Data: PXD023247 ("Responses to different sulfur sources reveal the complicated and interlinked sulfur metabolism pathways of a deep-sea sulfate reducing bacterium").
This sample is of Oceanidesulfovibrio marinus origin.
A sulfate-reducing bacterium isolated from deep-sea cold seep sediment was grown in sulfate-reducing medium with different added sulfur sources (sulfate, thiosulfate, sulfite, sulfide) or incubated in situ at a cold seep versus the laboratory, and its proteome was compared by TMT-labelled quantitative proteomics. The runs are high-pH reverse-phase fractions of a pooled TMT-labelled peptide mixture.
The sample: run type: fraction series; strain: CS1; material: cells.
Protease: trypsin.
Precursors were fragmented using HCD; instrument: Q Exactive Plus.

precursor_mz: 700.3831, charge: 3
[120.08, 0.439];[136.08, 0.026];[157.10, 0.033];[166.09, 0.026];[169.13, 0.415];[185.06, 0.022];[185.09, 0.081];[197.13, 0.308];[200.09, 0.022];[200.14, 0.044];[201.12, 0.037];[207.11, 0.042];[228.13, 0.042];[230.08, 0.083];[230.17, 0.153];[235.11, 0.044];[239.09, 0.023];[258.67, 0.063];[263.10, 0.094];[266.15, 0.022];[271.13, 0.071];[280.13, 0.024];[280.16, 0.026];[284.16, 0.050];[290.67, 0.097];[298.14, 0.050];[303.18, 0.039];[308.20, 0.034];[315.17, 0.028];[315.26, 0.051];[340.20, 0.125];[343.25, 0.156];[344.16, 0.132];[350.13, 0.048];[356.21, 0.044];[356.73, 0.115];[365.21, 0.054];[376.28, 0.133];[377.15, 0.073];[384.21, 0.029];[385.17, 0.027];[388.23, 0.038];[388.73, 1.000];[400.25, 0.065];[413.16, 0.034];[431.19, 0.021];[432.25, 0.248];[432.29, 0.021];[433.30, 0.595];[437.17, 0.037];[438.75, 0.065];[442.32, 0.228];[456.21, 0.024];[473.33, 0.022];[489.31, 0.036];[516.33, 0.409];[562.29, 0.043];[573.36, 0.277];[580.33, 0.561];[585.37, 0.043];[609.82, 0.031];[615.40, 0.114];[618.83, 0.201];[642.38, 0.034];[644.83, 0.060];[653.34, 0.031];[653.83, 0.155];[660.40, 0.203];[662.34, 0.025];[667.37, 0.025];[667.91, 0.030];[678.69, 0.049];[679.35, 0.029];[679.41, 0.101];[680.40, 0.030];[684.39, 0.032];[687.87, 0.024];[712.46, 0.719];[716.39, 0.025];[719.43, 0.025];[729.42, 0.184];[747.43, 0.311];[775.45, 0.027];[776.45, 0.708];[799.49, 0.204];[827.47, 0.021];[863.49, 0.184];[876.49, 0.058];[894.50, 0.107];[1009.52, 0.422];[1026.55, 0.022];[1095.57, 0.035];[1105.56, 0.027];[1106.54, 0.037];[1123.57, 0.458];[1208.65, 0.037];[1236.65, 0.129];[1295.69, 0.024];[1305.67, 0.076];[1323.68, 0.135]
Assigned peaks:
imm(F): 120.08
int SP-CO: 157.10
int PV-CO: 169.13
int SP: 185.09
int PV: 197.13
int NL-CO: 200.14
int LS: 201.12
int SF-CO: 207.11
int NL: 228.13
int DN: 230.08
cleaved tag: 230.17
int SF: 235.11
y(3)-CH4SO^2: 258.67
int FD: 263.10
int SPV-H2O: 266.15
int SPV: 284.16
y(3)^2: 290.67
y(4)-CH4SO^2: 308.20
int NLS: 315.17
a(1): 315.26
y(4)^2: 340.20
b(1): 343.25
int PVM[+15.9949]: 344.16
int SFD: 350.13
y(5)-CH4SO^2: 356.73
y(1): 376.28
int FDN: 377.15
y(5)^2: 388.73
y(6)-CH4SO^2: 400.25
int SPVM[+15.9949]: 431.19
y(6)^2: 432.25
y(2): 433.30
int SSFD: 437.17
b(2): 442.32
y(3)-CH4SO: 516.33
b(3): 573.36
y(3): 580.33
y(4)-CH4SO: 615.40
b(4)-H2O: 642.38
b(4): 660.40
y(5)-CH4SO: 712.46
a(5): 719.43
b(5)-H2O: 729.42
b(5): 747.43
y(5): 776.45
y(6)-CH4SO: 799.49
y(6): 863.49
b(6)-H2O: 876.49
b(6): 894.50
b(7): 1009.52
a(8): 1095.57
b(8)-H2O: 1105.56
b(8)-NH3: 1106.54
b(8): 1123.57
a(9): 1208.65
b(9): 1236.65
a(10): 1295.69
b(10)-H2O: 1305.67
b(10): 1323.68
Peptide matches:
1. [+229.1629]-IVMSSFDNLSPVM[+15.9949]GK[+229.1629] | 99%
Mods: a TMT 6/10/11-plex tag on the N-terminus, oxidation on M13 and a TMT 6/10/11-plex tag on K15; Monoisotopic mass: 2098.1208 Da; Matched intensity: 86%; Bonds covered: 14 of 14; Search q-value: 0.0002; Protein match: Uncharacterized protein (E8L03_10545, A0ABX6NGD6); Location: 10-24; Species: Oceanidesulfovibrio marinus; Neutral mass: 2098.127 Da; Order taken from the database: none